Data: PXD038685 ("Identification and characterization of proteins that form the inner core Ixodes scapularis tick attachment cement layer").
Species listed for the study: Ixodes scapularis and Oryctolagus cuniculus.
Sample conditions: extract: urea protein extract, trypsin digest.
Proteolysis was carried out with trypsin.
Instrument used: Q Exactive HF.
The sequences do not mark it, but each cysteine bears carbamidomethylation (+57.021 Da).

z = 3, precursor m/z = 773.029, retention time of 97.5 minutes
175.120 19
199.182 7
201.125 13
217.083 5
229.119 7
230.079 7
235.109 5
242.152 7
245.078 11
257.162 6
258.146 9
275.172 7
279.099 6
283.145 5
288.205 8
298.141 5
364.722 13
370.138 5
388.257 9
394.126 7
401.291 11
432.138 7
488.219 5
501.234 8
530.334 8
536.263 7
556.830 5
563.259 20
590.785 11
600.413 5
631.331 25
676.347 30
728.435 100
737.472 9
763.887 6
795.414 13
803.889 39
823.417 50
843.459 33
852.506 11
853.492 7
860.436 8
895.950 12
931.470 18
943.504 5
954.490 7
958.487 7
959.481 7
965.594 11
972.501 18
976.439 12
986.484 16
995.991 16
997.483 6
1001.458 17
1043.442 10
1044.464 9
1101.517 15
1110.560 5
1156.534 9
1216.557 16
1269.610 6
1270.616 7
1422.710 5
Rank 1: NRYELFYDDEEDPTELLR
Est. probability: 99%
Modified residues: none
Calculated mass: 2316.0546 Da
Cleavages seen: 12 of 17
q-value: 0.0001
Taxon: Ixodes scapularis
Order taken from the database: N1-E4, D9-E10, P13-T14
Peak assignments:
728.435: y6
823.417: b6
843.459: y7
676.347: b5
563.259: b4
175.120: y1
972.501: y8
986.484: b7
1101.517: b8
364.722: y6 2+
245.078: internal DE
401.291: y3
530.334: y4
288.205: y2
954.490: y8-H2O
394.126: internal YDD
958.487: a7
279.099: internal YD
217.083: internal DE-CO